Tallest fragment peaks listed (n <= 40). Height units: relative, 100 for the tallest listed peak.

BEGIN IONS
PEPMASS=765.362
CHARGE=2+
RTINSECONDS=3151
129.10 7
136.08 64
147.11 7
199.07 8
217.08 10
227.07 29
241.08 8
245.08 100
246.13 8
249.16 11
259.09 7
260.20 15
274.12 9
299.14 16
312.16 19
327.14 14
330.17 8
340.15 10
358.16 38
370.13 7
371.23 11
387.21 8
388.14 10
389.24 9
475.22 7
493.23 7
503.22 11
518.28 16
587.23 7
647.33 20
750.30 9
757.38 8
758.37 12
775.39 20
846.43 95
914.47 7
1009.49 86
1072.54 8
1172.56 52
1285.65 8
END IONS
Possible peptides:
1. EDIYYAQEEELK, 99%
Modified residues: none; Theoretical neutral mass: 1528.6933 Da; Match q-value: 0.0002
Annotated peaks: 129.10 (y1-H2O), 136.08 (Y immonium), 147.11 (y1), 217.08 (a2), 227.07 (b2-H2O), 241.08 (int. EE-H2O), 245.08 (b2), 259.09 (int. EE), 260.20 (y2), 299.14 (int. YY-CO), 327.14 (int. YY), 330.17 (a3), 340.15 (b3-H2O), 358.16 (b3), 370.13 (int. EEE-H2O), 371.23 (y3-H2O), 388.14 (int. EEE), 389.24 (y3), 503.22 (b4-H2O), 518.28 (y4), 647.33 (y5), 757.38 (y6-H2O), 758.37 (y6-NH3), 775.39 (y6), 846.43 (y7), 1009.49 (y8), 1172.56 (y9), 1285.65 (y10)

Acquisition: Protease: trypsin. Fragment spectra were generated by HCD and measured on Orbitrap Fusion Lumos.